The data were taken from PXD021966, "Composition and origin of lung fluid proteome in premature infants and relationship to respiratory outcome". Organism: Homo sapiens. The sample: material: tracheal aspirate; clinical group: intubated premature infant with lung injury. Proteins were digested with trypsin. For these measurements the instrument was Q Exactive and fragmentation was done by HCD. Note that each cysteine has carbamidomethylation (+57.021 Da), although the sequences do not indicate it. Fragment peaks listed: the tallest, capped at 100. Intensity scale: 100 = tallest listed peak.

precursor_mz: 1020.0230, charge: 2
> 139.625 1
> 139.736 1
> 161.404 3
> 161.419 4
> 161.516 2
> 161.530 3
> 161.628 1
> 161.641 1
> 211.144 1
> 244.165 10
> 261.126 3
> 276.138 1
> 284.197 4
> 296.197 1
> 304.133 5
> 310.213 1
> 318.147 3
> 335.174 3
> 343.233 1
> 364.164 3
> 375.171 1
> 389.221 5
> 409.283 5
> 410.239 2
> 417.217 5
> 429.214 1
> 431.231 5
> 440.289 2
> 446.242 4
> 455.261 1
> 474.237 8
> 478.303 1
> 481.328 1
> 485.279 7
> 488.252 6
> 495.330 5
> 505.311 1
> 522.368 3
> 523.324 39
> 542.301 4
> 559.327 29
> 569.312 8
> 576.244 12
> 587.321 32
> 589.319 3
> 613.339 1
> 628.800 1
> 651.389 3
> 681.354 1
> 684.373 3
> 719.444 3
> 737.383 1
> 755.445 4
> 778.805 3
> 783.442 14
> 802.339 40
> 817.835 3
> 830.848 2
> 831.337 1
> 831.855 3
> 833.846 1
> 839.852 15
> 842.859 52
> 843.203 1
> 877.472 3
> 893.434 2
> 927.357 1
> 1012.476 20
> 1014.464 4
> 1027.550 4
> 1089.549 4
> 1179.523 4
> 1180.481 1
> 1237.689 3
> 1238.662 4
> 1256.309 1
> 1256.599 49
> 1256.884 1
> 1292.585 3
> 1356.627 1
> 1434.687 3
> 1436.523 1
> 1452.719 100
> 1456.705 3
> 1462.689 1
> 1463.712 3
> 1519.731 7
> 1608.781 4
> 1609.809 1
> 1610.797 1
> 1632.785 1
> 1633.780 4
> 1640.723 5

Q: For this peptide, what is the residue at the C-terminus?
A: It is lysine (K).

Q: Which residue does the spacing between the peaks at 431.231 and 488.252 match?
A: Gap of 57.021 observed, consistent with residue mass 57.021 for glycine (G).

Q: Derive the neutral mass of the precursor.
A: Result 2038.031 Da; calc: (m/z − 1.00728) × 2.

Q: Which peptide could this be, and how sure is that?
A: GILM(ox)GVPVPFPIPEPDGCK
Estimated probability: 99%
Lower-ranked matches: none

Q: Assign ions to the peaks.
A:
211.144	internal-PI
261.126	internal-LM(ox)
284.197	b3
296.197	internal-VPV
304.133	internal-M(ox)GV
318.147	internal-LM(ox)G
364.164	y3
417.217	internal-LM(ox)GV
431.231	b4
455.261	internal-PFPI
488.252	b5
523.324	b6-CH4SO
559.327	a6
569.312	b6-H2O
576.244	y5
587.321	b6
628.800	y11++
651.389	internal-PVPFPI
684.373	b7
719.444	b8-CH4SO
755.445	a8
783.442	b8
802.339	y7
1012.476	y9
1237.689	b12
1256.599	y11
1452.719	y13

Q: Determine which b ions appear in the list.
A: b3, b4, b5, b6, b7, b8 and b12.

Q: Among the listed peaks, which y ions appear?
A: y3, y5, y7, y9, y11 and y13.